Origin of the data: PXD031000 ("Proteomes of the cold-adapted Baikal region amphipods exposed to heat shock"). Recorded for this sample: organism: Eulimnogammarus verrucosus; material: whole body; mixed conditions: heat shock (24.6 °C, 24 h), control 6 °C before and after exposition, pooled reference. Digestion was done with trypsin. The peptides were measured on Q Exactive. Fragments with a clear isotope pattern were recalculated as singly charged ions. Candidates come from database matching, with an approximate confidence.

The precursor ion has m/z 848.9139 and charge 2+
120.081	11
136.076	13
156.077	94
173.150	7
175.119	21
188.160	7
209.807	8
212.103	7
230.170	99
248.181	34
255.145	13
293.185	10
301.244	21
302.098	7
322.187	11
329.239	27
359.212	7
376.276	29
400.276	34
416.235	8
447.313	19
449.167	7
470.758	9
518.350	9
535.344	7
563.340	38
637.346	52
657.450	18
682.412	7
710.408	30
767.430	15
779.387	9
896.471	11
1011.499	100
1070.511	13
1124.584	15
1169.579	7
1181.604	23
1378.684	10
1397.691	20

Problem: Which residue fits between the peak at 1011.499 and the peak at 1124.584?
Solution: A gap of 113.085 fits leucine or isoleucine (L/I), residue mass 113.084.

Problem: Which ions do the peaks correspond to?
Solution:
156.08: y1
255.15: y2
329.24: b1
400.28: b2
563.34: b3
710.41: b4
767.43: b5
896.47: b6
1011.50: b7
1124.58: b8
1181.60: b9
1378.68: b11-CH4SO
301.24: a1
535.34: a3
682.41: a4
302.10: internal GED
449.17: internal FGED
120.08: Imm-F
136.08: Imm-Y
230.17: intact tag

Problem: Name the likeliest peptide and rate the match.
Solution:
* [+229.1629]-VAYFGEDIGM[+15.9949]NVH (99%)

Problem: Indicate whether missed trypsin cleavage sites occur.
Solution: No missed cleavages.